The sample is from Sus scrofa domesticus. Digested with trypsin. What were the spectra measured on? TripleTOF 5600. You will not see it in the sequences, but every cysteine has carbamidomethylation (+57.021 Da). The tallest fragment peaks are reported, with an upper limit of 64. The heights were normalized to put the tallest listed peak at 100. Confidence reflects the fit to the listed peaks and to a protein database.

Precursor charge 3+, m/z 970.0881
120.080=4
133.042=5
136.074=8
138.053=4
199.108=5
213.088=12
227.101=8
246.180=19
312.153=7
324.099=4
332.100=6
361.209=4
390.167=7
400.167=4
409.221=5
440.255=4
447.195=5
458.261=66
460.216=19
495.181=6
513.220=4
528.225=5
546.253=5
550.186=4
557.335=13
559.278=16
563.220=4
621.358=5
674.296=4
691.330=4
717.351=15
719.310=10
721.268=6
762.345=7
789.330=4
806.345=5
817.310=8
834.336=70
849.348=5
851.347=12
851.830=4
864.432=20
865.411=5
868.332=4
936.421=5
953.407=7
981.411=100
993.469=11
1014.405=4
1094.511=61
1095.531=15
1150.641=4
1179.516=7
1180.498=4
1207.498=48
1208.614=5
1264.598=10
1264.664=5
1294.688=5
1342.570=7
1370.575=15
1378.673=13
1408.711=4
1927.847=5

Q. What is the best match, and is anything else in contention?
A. {"RSTDVCDFPEYCNGITEFCVPDVK": "99%"}

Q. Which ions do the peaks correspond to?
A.
- 120.080: immonium F
- 133.042: immonium C(cam)
- 136.074: immonium Y
- 199.108: internal-PE-28
- 213.088: internal-PD
- 227.101: internal-PE
- 246.180: y2
- 312.153: internal-VPD
- 324.099: internal-YC
- 332.100: internal-CNG
- 361.209: y3
- 390.167: internal-PEY
- 440.255: y4-18
- 458.261: y4
- 460.216: b4
- 557.335: y5
- 559.278: b5
- 717.351: y6
- 719.310: b6
- 806.345: a7
- 817.310: b7-17
- 834.336: b7
- 851.347: b14^2+
- 864.432: y7
- 981.411: b8
- 993.469: y8
- 1014.405: b17-17^2+
- 1094.511: y9
- 1179.516: a10
- 1207.498: b10
- 1342.570: a11
- 1370.575: b11
- 1378.673: y12
- 1927.847: y16